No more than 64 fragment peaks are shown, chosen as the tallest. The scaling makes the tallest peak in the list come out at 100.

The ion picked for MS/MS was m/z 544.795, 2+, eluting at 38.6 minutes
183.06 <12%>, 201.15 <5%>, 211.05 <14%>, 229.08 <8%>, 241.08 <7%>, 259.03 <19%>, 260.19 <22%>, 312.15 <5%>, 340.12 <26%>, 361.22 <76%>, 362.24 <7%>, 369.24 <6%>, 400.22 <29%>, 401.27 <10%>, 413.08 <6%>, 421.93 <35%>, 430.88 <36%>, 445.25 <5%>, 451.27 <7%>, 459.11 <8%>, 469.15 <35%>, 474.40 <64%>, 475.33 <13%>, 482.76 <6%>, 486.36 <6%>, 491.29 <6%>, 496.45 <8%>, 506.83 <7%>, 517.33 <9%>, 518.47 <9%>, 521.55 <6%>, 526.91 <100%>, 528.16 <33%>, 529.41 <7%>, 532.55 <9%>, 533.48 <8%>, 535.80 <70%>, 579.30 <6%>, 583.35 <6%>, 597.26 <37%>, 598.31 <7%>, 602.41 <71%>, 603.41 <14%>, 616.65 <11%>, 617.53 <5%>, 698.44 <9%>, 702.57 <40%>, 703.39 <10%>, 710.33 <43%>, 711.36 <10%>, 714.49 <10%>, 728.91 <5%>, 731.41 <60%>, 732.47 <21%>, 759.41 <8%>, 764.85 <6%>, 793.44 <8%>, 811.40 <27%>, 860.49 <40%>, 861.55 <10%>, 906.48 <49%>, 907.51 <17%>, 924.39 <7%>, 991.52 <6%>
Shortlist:
  EVEEQLTIK 99%
Monoisotopic mass: 1087.5761 Da
Intensity explained: 53%
Bonds covered: 6 of 8
Neutral mass: 1087.575 Da
Residues the ladder does not order: E1-V2, I8-K9
Assignments:
260.19,y2
361.22,y3
474.40,y4
602.41,y5
731.41,y6
860.49,y7
430.88,y7^2
229.08,b2
714.49,y6-NH3
211.05,b2-H2O
340.12,b3-H2O
597.26,b5-H2O
710.33,b6-H2O
811.40,b7-H2O
924.39,b8-H2O
201.15,a2
535.80,p-H2O^2
362.24,y3+i
475.33,y4+i
603.41,y5+i
732.47,y6+i
861.55,y7+i

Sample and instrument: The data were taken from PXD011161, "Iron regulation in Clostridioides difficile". This one is from Clostridioides difficile 050-P50-2011. Sample details: material: cells (cytoplasmic proteome); genotype: wild type; treatment: low iron; dose: 0.2 µM iron; time: exponential growth phase; medium: Clostridium difficile minimal medium (CDMM). Protein digestion was performed with trypsin. Fragmentation by CID; spectra measured on LTQ Orbitrap Elite. The fragment scans are low resolution (about ±0.5 m/z).